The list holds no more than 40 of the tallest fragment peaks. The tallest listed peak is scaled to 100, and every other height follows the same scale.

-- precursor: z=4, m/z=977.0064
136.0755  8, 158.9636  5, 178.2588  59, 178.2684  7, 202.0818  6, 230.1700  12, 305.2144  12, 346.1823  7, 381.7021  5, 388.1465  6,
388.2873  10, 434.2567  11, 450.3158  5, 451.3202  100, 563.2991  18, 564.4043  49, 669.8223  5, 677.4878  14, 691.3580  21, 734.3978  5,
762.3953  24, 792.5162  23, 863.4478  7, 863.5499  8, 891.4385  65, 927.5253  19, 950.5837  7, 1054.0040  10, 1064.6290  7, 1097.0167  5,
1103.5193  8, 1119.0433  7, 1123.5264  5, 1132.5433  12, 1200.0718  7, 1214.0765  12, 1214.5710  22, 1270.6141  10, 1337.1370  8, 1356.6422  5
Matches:
  [TMTpro]-EEQAEPDGTEDAD[Dehydrated]K[TMTpro]SAYLMGLNSADLLK[TMTpro] [less likely, 25%]
  [TMTpro]-EEQAEPDGTED[Dehydrated]ADK[TMTpro]SAYLMGLNSADLLK[TMTpro] [less likely, 25%]
  [TMTpro]-EEQAEPDGTEDADK[TMTpro]S[Dehydrated]AYLMGLNSADLLK[TMTpro] [less likely, 15%]
  [TMTpro]-EEQAEPDGTE[Dehydrated]DADK[TMTpro]SAYLMGLNSADLLK[TMTpro] [less likely, 15%]
Positional isomers that this scan does not fully resolve.
Precursor neutral mass: 3903.996 Da
Marked peaks (first sequence):
136.0755  8 "imm(Y)", 158.9636  5 "unassigned", 178.2588  59 "unassigned", 178.2684  7 "unassigned", 202.0818  6 "NS internal", 230.1700  12 "unassigned", 305.2144  12 "intact tag", 346.1823  7 "unassigned", 381.7021  5 "unassigned", 388.1465  6 "NSAD internal",
388.2873  10 "unassigned", 434.2567  11 "b1", 450.3158  5 "unassigned", 451.3202  100 "y1", 563.2991  18 "b2", 564.4043  49 "y2", 669.8223  5 "unassigned", 677.4878  14 "y3", 691.3580  21 "b3", 734.3978  5 "a4",
762.3953  24 "b4", 792.5162  23 "y4", 863.4478  7 "a5", 863.5499  8 "y5", 891.4385  65 "b5", 927.5253  19 "unassigned", 950.5837  7 "y6", 1054.0040  10 "unassigned", 1064.6290  7 "y7", 1097.0167  5 "b15++",
1103.5193  8 "b7", 1119.0433  7 "unassigned", 1123.5264  5 "unassigned", 1132.5433  12 "b16++", 1200.0718  7 "unassigned", 1214.0765  12 "b17++", 1214.5710  22 "b17++ 13C", 1270.6141  10 "b18++", 1337.1370  8 "unassigned", 1356.6422  5 "unassigned"

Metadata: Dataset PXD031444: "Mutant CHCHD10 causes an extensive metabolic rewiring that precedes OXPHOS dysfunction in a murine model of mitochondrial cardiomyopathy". Organism(s): Mus musculus. The sample: material: heart. The protease used was trypsin. Spectra were acquired by HCD fragmentation; the instrument was Orbitrap Fusion Lumos.